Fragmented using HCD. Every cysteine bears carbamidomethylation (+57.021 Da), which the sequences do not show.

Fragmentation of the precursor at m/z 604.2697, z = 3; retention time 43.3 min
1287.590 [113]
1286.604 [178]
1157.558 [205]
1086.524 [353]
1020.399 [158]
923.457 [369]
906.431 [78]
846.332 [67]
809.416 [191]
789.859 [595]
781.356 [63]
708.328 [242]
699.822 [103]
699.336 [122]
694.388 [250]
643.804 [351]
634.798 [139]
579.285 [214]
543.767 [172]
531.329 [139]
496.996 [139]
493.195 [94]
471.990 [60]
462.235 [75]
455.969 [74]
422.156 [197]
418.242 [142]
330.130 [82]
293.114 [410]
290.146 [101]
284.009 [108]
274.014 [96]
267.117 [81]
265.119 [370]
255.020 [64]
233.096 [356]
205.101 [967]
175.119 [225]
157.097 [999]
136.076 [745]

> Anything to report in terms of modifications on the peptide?
None to report.

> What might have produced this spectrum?
TMYEEAYNDYLKDR
Estimated probability: 99%

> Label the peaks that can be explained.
{"y1+": 175.119, "y2+": 290.146, "y3+": 418.242, "y4+": 531.329, "y5+": 694.388, "y6+": 809.416, "y7+": 923.457, "y7++": 462.235, "y8+": 1086.524, "y8++": 543.767, "y9+": 1157.558, "y9++": 579.285, "y10+": 1286.604, "y10++": 643.804, "y11++": 708.328, "y12++": 789.859, "b2+": 233.096, "y7-NH3+": 906.431, "y10-H2O++": 634.798, "a2+": 205.101, "internal YE-CO": 265.119, "internal YE": 293.114, "internal EEA": 330.130, "internal YEE": 422.156, "internal YEEA": 493.195, "immonium Y": 136.076}

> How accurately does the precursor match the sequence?
m/z calculated: 604.2699. Resulting error: -0.4 ppm.

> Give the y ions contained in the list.
y1, y2, y3, y4, y5, y6, y7, y8, y9, y10, y11 and y12.

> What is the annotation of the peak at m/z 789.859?
Ion: y12++. m/z: 789.859. Corresponds to the last 12 residues (YEEAYNDYLKDR), charge 2+.

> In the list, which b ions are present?
b2.